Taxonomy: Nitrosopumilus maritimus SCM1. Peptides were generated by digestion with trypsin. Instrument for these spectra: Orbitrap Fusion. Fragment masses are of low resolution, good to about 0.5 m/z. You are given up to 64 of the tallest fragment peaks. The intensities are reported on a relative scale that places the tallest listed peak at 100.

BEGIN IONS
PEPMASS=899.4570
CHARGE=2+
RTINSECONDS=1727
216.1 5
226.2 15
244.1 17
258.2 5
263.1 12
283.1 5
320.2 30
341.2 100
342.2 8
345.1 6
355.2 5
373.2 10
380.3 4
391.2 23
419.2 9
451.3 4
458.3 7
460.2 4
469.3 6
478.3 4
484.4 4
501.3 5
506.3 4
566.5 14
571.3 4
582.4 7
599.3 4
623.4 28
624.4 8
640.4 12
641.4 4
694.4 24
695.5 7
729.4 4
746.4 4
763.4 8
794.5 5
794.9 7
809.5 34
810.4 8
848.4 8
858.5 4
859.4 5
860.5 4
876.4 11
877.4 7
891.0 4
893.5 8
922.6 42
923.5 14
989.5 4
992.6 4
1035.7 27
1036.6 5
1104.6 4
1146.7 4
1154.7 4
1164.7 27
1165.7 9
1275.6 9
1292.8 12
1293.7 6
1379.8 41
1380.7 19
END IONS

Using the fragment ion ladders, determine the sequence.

The precursor m/z of 899.4570 at charge 2+ translates to a neutral mass of 1796.899 Da.

y fragments, read from the C-terminus, starting with one water and one proton (19.018):
y2 244.1: +225.1 = tentatively K/Q + P, order unknown
y3 341.2: +97.1 = P
y4 469.3: +128.1 = K/Q
y5 566.5: +97.2 = P
y6 623.4: +56.9 = G
y7 694.4: +71.0 = A
y8 809.5: +115.1 = D
y9 922.6: +113.1 = L/I
y10 1035.7: +113.1 = L/I
y11 1164.7: +129.0 = E
y12 1292.8: +128.1 = K/Q
y13 1379.8: +87.0 = S
Final y -> MH+: 418.1 = an unassigned stretch

For the b series, read from the N-terminus and start from a proton (1.007):
b2 263.1: +262.1 = tentatively D + F, or D + M(+15.99), or M + M, or V + Y, order unknown
b3 320.2: +57.1 = G
b4 419.2: +99.0 = V
b5 506.3: +87.1 = S
b7 763.4: +257.1 = tentatively A + W, or C(+57.02) + P, or E + K/Q, or R + T, order unknown
b8 876.4: +113.0 = L/I
b9 989.5: +113.1 = L/I
b10 1104.6: +115.1 = D

Combined: (262.1 Da)GVS(K/Q)ELLDAGP(K/Q)P(225.1 Da). These steps give only the mass of each gap. L stands for leucine or isoleucine, which have the same mass.

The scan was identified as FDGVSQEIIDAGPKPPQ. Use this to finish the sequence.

262.1: FD, 262.095 by calculation
225.1: PQ, 225.111 by calculation
Its calculated mass is 1796.894 Da, and the precursor gives 1796.899.

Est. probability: 99%
Assigned peaks: y2-H2O (226.2), y2 (244.1), b2 (263.1), b3 (320.2), y3 (341.2), a4 (391.2), b4 (419.2), y4-H2O (451.3), y4 (469.3), a5 (478.3), b5 (506.3), y5 (566.5), y6 (623.4), y6 isotope (624.4), y7 (694.4), y7 isotope (695.5), b7-NH3 (746.4), b7 (763.4), y8 (809.5), y8 isotope (810.4), a8 (848.4), b8-H2O (858.5), b8-NH3 (859.4), b8-NH3 isotope (860.5), b8 (876.4), b8 isotope (877.4), y9 (922.6), y9 isotope (923.5), b9 (989.5), y10 (1035.7), y10 isotope (1036.6), b10 (1104.6), y11-H2O (1146.7), y11 (1164.7), y11 isotope (1165.7), y12-NH3 (1275.6), y12 (1292.8), y12 isotope (1293.7), y13 (1379.8), y13 isotope (1380.7)